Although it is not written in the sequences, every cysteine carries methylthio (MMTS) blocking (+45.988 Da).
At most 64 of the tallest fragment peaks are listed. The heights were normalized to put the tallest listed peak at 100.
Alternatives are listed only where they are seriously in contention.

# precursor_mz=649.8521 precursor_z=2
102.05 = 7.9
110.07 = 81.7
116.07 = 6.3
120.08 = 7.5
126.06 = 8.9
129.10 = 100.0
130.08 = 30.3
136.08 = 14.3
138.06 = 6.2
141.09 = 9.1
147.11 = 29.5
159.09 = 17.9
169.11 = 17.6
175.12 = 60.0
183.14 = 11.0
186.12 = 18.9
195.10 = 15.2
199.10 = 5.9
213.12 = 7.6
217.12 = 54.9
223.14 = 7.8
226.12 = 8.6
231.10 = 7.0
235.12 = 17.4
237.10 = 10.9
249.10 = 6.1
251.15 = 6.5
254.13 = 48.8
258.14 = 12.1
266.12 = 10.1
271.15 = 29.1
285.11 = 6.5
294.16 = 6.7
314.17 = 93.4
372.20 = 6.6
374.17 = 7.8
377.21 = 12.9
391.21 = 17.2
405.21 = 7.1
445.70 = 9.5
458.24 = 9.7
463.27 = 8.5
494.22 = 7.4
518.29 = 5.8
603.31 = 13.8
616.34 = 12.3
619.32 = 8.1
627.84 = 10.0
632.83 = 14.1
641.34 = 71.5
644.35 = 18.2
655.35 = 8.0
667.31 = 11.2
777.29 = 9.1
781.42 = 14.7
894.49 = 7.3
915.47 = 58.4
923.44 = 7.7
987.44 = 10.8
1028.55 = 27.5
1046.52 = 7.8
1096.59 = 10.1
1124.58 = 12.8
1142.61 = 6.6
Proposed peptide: NRLPYHITER (99%)
Bond coverage: 6 of 9; Protein match: Chaperone protein DnaK (dnaK, A8FLH2); Residues: 87-96; Protein's organism: Campylobacter jejuni; Observed mass: 1297.690 Da; Residues whose order the peaks leave open: N1-R2, P4-Y5, T8-E9
Peaks accounted for:
175.12 → y1
405.21 → y3
518.29 → y4
655.35 → y5
915.47 → y7
458.24 → y7++
1028.55 → y8
271.15 → b2
644.35 → b5
781.42 → b6
391.21 → b6++
1124.58 → b9
254.13 → b2-NH3
1096.59 → a9
641.34 → precursor-NH3++
231.10 → internal TE
251.15 → internal HI
110.07 → Imm-H
136.08 → Imm-Y

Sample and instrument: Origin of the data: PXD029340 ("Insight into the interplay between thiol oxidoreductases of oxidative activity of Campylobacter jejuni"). Sampled organism(s): Campylobacter jejuni subsp. jejuni 81116. The sample: strain: 81116; genome: CP000814; material: cells; extract: periplasmic proteins (osmotic shock, TCA precipitation); medium: BHI with 5% fetal bovine serum; time: 16-18 h; setting: microaerobic, 37 °C. The protease used was trypsin. Measurements were performed with Q Exactive as the instrument.